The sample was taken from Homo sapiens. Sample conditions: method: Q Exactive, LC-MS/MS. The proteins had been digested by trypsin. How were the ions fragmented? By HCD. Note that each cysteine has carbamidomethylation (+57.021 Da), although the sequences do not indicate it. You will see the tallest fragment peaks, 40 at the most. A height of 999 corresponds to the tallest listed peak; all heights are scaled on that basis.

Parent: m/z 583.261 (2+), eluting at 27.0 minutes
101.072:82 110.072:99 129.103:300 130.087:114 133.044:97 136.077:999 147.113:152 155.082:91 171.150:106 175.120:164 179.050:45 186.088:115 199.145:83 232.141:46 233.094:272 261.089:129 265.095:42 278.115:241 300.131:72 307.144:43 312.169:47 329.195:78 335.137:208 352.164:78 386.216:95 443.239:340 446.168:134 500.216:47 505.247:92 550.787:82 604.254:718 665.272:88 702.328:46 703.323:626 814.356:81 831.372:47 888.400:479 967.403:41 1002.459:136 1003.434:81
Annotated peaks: 133.04 Imm-C(cam), 136.08 Imm-Y, 155.08 internal GP, 175.12 y1, 232.14 y2, 261.09 b2-NH3, 278.12 b2, 307.14 a3, 312.17 y3-NH3, 329.20 y3, 335.14 b3, 386.22 y4, 443.24 y5, 446.17 b4-H2O, 702.33 y7, 814.36 y8-NH3, 831.37 y8, 888.40 y9, 1002.46 y10
Leading candidate: YNGQ[+0.9840]VCGGPGR (near certain)
Mods: deamidation on Q4
Elemental formula: C47H72N16O17S
Bond coverage: 9 of 10
Species: Homo sapiens